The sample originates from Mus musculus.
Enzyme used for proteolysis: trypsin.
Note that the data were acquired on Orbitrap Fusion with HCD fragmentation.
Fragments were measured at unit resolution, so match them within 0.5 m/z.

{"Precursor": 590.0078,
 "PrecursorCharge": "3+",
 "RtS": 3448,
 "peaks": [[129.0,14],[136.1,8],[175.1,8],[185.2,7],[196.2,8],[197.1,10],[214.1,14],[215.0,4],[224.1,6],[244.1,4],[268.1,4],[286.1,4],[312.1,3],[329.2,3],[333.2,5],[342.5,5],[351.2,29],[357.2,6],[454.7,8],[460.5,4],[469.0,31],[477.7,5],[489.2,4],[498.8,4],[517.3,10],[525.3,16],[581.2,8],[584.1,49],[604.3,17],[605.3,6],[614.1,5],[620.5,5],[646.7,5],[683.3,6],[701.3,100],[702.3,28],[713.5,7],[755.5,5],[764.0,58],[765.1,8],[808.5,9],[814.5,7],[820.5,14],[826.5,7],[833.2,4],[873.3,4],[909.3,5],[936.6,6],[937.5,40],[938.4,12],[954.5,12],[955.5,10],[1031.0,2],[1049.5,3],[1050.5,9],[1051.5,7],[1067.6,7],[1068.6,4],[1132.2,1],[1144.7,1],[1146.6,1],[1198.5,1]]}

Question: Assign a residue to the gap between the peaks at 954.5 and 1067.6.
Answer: The gap amounts to 113.1; the matching residue is leucine or isoleucine (L/I) at residue mass 113.1.

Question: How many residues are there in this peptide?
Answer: 15 amino acid residues.

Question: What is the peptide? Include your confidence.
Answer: QLSLRLNELPSTLQR
How sure: 0.99

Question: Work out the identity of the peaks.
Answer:
ion	m/z
y1+	175.1
y4+	517.3
y5+	604.3
y6+	701.3
y6++	351.2
y7+	814.5
y13++	764.0
y14++	820.5
b3+	329.2
b8+	954.5
b8++	477.7
b9+	1067.6
y2-NH3+	286.1
y6-H2O+	683.3
b2-H2O+	224.1
b3-NH3+	312.1
b7-NH3+	808.5
b8-H2O+	936.6
b8-H2O++	469.0
b9-NH3+	1050.5
b9-H2O++	525.3
a2+	214.1
parent-H2O+++	584.1
y5+ M+1	605.3
y6+ M+1	702.3
b9-NH3+ M+1	1051.5
b9+ M+1	1068.6

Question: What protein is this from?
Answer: Numb-like protein (Numbl, O08919), residues 322 to 336.

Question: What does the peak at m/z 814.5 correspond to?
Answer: What appears at m/z 814.5 is y7+, namely the last 7 residues (LPSTLQR), charge 1+.